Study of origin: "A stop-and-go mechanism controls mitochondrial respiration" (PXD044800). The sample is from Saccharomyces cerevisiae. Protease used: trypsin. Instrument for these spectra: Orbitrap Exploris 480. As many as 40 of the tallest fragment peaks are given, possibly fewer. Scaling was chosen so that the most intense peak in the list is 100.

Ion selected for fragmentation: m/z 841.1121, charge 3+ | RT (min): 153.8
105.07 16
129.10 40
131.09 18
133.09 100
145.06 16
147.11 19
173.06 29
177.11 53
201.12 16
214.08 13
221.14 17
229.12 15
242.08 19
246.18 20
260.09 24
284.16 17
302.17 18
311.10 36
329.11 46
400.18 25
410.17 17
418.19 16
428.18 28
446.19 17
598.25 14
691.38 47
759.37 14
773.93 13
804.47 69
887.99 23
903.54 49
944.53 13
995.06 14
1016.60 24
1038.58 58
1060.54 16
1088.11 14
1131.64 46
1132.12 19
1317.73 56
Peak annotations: 804.47 is y7+, 1038.58 is y18++, 1317.73 is y11+, 903.54 is y8+, 691.38 is y6+, 1131.64 is y10+, 329.11 is b4-H2O+, 129.10 is y1-H2O+, 173.06 is b2+, 428.18 is b5-H2O+, 1016.60 is y9+, 260.09 is b3+, 887.99 is y15++, 246.18 is y2+, 147.11 is y1+, 242.08 is b3-H2O+, 302.17 is internal STI, 284.16 is internal STI-H2O, 446.19 is b5+, 201.12 is internal LS, 145.06 is a2+, 418.19 is a5+, 229.12 is internal LD, 995.06 is y17++, 1088.11 is y19++, 773.93 is y13++, 944.53 is y16++
Proposed peptide: N(deam)GSSVSTILDTKWDIVLSNMLVK
Probability correct: 0.98
PTMs: deamidation on N1 | Molecular formula: C111H185N27O37S | Error: -0.0 ppm | Share of listed intensity explained: 68% | Bonds covered: 16 of 22 | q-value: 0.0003 | Protein: MICOS complex subunit MIC10 (MIC10, Q96VH5) | Protein positions: 22-44 | Species: Saccharomyces cerevisiae | Measured neutral mass: 2520.314 Da